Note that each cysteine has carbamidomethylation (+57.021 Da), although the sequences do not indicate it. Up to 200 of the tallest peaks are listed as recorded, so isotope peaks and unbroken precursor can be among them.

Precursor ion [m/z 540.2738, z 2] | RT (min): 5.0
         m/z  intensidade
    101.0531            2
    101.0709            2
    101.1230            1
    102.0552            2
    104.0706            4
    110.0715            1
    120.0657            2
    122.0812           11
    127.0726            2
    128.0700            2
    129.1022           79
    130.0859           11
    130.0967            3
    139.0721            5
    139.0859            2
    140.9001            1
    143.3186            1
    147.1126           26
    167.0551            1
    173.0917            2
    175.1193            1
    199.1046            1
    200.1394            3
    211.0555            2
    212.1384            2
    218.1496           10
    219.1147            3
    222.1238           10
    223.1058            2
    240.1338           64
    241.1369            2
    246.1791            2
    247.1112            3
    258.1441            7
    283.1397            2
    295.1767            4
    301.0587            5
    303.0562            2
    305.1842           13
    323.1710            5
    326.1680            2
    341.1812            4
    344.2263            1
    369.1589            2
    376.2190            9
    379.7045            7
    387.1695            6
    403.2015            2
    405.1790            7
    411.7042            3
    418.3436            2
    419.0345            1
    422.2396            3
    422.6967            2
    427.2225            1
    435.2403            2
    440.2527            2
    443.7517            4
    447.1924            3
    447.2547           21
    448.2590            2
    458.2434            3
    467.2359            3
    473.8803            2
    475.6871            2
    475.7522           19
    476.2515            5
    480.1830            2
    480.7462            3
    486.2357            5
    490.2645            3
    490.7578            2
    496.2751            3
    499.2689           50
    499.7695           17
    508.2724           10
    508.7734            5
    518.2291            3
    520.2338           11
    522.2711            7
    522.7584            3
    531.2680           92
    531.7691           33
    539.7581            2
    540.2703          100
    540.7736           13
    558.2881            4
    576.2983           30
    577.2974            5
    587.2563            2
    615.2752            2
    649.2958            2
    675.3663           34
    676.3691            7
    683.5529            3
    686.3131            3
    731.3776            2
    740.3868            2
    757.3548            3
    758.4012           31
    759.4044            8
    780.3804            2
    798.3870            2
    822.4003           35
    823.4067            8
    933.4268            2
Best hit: EKM[Oxidation]VEAASAK, 99%
Modifications: oxidation on M3; Calculated monoisotopic mass: 1078.5329 Da; Error: +0.2 ppm; Explained intensity: 77%; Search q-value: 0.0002; Organism: Marchantia polymorpha; Precursor neutral mass: 1078.533 Da
Assignments: 147.1126 y1, 218.1496 y2, 305.1842 y3, 376.2190 y4, 447.2547 y5, 576.2983 y6, 675.3663 y7, 822.4003 y8, 411.7042 y8++, 475.7522 y9++, 258.1441 b2, 405.1790 b3, 933.4268 b9, 129.1022 y1-H2O, 130.0859 y1-NH3, 200.1394 y2-H2O, 558.2881 y6-H2O, 758.4012 y8-CH4SO, 379.7045 y8-CH4SO++, 443.7517 y9-CH4SO++, 467.2359 y9-NH3++, 240.1338 b2-H2O, 341.1812 b3-CH4SO, 387.1695 b3-H2O, 440.2527 b4-CH4SO, 486.2357 b4-H2O, 615.2752 b5-H2O, 686.3131 b6-H2O, 757.3548 b7-H2O, 422.6967 b8-H2O++, 102.0552 a1, 508.2724 precursor-CH4SO++, 531.2680 precursor-H2O++, 540.2703 precursor++, 219.1147 int. M[Oxidation]V-CO, 247.1112 int. M[Oxidation]V, 447.1924 int. M[Oxidation]VEA, 241.1369 b2-H2O isotope, 448.2590 y5 isotope, 476.2515 y9++ isotope, 508.7734 precursor-CH4SO++ isotope, 531.7691 precursor-H2O++ isotope, 540.7736 precursor++ isotope, 577.2974 y6 isotope, 676.3691 y7 isotope, 759.4044 y8-CH4SO isotope, 823.4067 y8 isotope

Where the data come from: The sample under study is from Marchantia polymorpha. Conditions of this sample: run type: fraction series; material: thallus with rhizoids; pooled conditions: Tak-1, Tak-2, Mpfer-1, Mpmri-1; extract: strong cation exchange fractionation; fraction: SCX fraction 6. Protein cleavage by trypsin. MS instrument: Q Exactive Plus | fragmentation: HCD.